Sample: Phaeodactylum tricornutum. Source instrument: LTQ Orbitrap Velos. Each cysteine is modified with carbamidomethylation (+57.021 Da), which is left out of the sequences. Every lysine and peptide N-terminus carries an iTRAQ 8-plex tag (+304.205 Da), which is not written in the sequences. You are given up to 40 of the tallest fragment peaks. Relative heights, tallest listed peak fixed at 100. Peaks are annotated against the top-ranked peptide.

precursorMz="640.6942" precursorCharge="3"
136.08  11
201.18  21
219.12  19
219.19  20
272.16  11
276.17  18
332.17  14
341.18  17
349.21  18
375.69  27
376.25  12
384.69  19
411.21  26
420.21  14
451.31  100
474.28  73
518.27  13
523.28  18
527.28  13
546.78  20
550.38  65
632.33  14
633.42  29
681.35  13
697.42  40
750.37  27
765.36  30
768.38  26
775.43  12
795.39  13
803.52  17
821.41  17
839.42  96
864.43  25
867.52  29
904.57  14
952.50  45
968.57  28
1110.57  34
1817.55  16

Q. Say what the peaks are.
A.
- y1, 451.31
- y2, 550.38
- y3, 697.42
- y3(2+), 349.21
- y5, 867.52
- y6, 968.57
- b1, 376.25
- b2, 523.28
- b4, 681.35
- b5, 768.38
- b6, 839.42
- b7, 952.50
- b9, 1110.57
- y3-CH4SO, 633.42
- y5-CH4SO, 803.52
- y6-CH4SO, 904.57
- b5-H2O, 750.37
- b6-CH4SO, 775.43
- b6-H2O, 821.41
- internal SAI, 272.16

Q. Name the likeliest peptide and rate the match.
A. AM[Oxidation]SASAITGLM[Oxidation]VK - 99%

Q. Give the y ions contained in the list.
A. y1, y2, y3, y5 and y6.

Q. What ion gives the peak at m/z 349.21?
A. The peak at m/z 349.21 comes from y3(2+), that is, the last 3 residues (MVK), charge 2+.